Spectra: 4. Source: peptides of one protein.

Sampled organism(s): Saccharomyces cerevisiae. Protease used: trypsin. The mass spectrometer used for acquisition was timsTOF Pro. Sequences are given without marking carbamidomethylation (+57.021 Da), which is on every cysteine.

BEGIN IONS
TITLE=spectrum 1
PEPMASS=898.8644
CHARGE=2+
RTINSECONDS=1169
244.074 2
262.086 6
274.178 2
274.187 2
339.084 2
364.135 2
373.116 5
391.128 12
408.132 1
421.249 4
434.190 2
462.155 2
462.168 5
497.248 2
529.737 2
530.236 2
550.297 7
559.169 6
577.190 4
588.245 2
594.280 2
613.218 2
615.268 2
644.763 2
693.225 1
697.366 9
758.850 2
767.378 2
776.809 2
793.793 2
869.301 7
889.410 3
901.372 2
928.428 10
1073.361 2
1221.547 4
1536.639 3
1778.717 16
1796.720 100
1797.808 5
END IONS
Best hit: CTEADYECAFEFVR (prob. 99%)
Interpreted peaks: b2-H2O at 244.074 | b2 at 262.086 | y2 at 274.187 | b3-H2O at 373.116 | b3 at 391.128 | y3 at 421.249 | b4 at 462.168 | y4 at 550.297 | b5 at 577.190 | y5 at 697.366 | b7 at 869.301 | y7 at 928.428 | prec at 1796.720

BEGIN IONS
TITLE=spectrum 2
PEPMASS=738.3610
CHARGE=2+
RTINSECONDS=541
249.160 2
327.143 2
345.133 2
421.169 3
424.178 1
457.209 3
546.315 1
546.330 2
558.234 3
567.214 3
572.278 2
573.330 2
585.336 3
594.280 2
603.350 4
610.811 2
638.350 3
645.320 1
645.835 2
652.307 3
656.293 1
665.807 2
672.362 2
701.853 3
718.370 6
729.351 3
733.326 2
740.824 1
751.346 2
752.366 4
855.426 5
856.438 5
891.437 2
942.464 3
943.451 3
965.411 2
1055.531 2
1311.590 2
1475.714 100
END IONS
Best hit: GEAYISHDGGQTIK (prob. 99%)
Interpreted peaks: b4 at 421.169 | y5 at 546.330 | b11++ at 558.234 | y6-H2O at 585.336 | y6 at 603.350 | y12++ at 645.320 | b13-H2O++ at 656.293 | y7 at 718.370 | prec-H2O++ at 729.351 | y8 at 855.426 | y9 at 942.464 | y10 at 1055.531 | b13-H2O at 1311.590

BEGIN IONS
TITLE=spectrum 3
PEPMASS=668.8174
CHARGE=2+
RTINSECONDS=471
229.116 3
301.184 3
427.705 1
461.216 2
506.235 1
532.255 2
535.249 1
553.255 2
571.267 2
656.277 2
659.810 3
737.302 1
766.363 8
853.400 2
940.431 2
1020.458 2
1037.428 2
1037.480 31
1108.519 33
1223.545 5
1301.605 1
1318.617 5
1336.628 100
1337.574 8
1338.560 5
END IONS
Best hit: LDAPSSPHACPGK (prob. 99%)
Interpreted peaks: b2 at 229.116 | y3 at 301.184 | y4 at 461.216 | int. PSSPH at 506.235 | y5 at 532.255 | b6-H2O at 553.255 | b6 at 571.267 | prec-H2O++ at 659.810 | y7 at 766.363 | y8 at 853.400 | y9 at 940.431 | y10-NH3 at 1020.458 | y10 at 1037.480 | y11 at 1108.519 | y12 at 1223.545 | prec at 1336.628

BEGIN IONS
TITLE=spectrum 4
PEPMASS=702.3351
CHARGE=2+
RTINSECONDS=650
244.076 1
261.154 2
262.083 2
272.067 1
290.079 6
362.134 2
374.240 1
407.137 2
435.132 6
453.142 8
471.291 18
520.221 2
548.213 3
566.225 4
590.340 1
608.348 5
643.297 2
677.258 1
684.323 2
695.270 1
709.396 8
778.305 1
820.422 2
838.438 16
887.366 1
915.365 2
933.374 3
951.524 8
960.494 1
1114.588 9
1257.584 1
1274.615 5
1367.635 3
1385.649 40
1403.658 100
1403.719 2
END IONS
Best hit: ECYIETHPLNK (prob. 99%)
Interpreted peaks: y2 at 261.154 | a2 at 262.083 | b2-H2O at 272.067 | b2 at 290.079 | y3 at 374.240 | b3-H2O at 435.132 | b3 at 453.142 | y4 at 471.291 | b4-H2O at 548.213 | b4 at 566.225 | y5 at 608.348 | b5-H2O at 677.258 | b5 at 695.270 | y6 at 709.396 | b6-H2O at 778.305 | y7-H2O at 820.422 | y7 at 838.438 | b7-H2O at 915.365 | b7 at 933.374 | y8 at 951.524 | y9 at 1114.588 | y10-NH3 at 1257.584 | y10 at 1274.615 | prec at 1403.658

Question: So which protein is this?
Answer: Vacuolar protein sorting/targeting protein VPS10 (PEP1, P32319).